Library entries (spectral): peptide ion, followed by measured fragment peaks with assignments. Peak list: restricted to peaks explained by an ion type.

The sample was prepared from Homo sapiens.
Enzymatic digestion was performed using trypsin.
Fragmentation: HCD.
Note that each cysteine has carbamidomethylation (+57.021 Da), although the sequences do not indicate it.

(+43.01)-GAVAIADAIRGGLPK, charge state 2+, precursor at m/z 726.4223
129.102 10 y1-H2O
144.076 3 a2
147.113 9 y1
172.072 20 b2
226.155 10 y2-H2O
242.151 5 AVA internal
243.145 22 a3
244.166 74 y2
271.140 71 b3
342.177 100 b4
355.234 9 AVAI internal
357.249 3 y3
455.261 24 b5
471.294 6 y5
499.295 5 y10++
526.298 4 b6
555.834 12 y11++
591.353 16 y12++
627.394 8 y6
640.888 10 y13++
676.411 5 y14++
712.361 4 b8
717.413 2 parent-H2O++
717.907 12 parent-NH3++
740.479 6 y7
811.516 17 y8
926.542 27 y9
981.542 5 b10
997.579 59 y10
1095.592 6 b12
1110.663 27 y11
1180.685 7 a13
1181.698 34 y12
1208.674 50 b13
ID confidence: 0.99

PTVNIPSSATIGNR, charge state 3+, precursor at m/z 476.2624
158.092 14 y1-NH3
167.082 13 PS-H2O internal
171.113 18 a2
173.129 18 TV-CO internal
175.119 76 y1
181.098 12 b2-H2O
185.091 17 PS internal
187.145 26 TI-CO internal
199.108 16 b2
201.123 24 TV internal
214.120 17 VN internal
215.140 12 TI internal
280.165 12 b3-H2O
298.176 12 b3
315.167 19 TVN internal
346.184 100 y3
412.220 63 b4
459.269 55 y4
497.310 23 a5
507.293 15 b5-H2O
525.304 80 b5
560.315 72 y5
631.354 20 y6
718.388 33 y7
805.417 29 y8
884.457 21 y9-H2O
ID confidence: 0.99